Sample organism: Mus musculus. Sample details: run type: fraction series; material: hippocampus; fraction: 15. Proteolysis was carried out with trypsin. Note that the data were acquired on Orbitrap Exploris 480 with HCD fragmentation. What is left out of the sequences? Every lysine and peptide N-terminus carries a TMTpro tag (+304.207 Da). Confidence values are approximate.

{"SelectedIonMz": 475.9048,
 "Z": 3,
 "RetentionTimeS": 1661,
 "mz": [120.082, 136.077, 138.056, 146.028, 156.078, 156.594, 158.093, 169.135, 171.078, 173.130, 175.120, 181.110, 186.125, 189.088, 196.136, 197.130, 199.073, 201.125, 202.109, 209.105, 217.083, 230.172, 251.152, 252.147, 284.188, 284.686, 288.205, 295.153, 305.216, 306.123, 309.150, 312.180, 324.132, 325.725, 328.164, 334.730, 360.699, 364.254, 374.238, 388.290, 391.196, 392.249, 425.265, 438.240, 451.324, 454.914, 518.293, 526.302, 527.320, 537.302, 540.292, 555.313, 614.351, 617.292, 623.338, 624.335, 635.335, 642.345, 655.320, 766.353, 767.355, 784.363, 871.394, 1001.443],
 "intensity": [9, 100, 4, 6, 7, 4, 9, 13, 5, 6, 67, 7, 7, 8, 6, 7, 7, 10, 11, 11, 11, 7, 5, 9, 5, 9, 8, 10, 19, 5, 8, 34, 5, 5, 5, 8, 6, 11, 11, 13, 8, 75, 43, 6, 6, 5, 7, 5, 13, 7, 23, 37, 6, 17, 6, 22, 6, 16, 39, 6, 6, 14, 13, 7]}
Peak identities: imm(Y) 136.08, b1 392.25, y1 175.12, y3 425.27, y5 655.32, b2 555.31, y2 312.18, y4 540.29, b3-H2O 624.34, whole tag 305.22, b8-H2O²⁺ 617.29, b3 642.35, y6 784.36, y7 871.39, a2 527.32, int. SE 217.08, a1 364.25, y2-NH3 295.15, y1-NH3 158.09, int. SE-CO 189.09, b6 1001.44, int. SE-H2O 199.07, b2-H2O 537.30, a3 614.35, y6-H2O 766.35, y5²⁺ 328.16, int. IH 251.15, y2²⁺ 156.59
Putative peptide: SYSEDDIHR
Posterior probability: 99%
Modified residues: only the fixed ones
Formula: C54[13C]7H93N15[15N]2O22
Precursor error: +4.8 ppm
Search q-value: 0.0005
Neutral mass: 1424.693 Da
Order not fixed by the main ion series: none